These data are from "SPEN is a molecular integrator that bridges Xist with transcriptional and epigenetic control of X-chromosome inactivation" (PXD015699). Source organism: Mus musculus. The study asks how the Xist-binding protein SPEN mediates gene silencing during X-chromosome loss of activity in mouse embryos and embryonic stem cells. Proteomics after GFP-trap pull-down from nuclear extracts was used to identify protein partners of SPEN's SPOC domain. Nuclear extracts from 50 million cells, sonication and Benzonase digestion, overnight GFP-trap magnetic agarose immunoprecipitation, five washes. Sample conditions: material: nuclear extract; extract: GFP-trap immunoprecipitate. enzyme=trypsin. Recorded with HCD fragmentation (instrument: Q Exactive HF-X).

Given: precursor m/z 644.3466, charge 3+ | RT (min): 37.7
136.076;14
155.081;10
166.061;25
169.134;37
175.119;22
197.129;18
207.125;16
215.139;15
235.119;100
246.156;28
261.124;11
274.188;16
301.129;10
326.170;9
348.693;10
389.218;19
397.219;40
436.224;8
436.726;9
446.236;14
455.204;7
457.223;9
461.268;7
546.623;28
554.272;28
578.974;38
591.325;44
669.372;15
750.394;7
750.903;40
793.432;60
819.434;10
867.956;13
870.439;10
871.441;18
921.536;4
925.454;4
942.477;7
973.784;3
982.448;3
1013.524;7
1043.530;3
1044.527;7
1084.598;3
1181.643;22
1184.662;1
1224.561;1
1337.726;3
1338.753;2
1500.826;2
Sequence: PVPHYGVPYKPHIAEAR
Reliability: 99%
Could also be: none found
Mods: none
Calculated monoisotopic mass: 1930.0214 Da
Intensity explained: 83%
Bonds covered: 13 of 16
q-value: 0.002
Protein's organism: Mus musculus
Measured neutral mass: 1930.018 Da
Peak labels: [(136.076, "immonium Y"), (169.134, "a2"), (175.119, "y1"), (197.129, "b2"), (207.125, "PH-CO internal"), (235.119, "PH internal"), (246.156, "y2"), (261.124, "PY internal"), (301.129, "HY internal"), (326.170, "b6 2+"), (348.693, "y6 2+"), (389.218, "PYK internal"), (397.219, "y7 2+"), (446.236, "y4"), (455.204, "PHYG internal"), (457.223, "HYGV internal"), (461.268, "y8 2+"), (546.623, "y14 3+"), (554.272, "PHYGV internal"), (578.974, "y15 3+"), (591.325, "y10 2+"), (669.372, "y12 2+"), (750.394, "b7"), (750.903, "y13 2+"), (793.432, "y7"), (819.434, "y14 2+"), (867.956, "y15 2+"), (870.439, "b16-NH3 2+"), (921.536, "y8"), (1084.598, "y9"), (1181.643, "y10"), (1337.726, "y12")]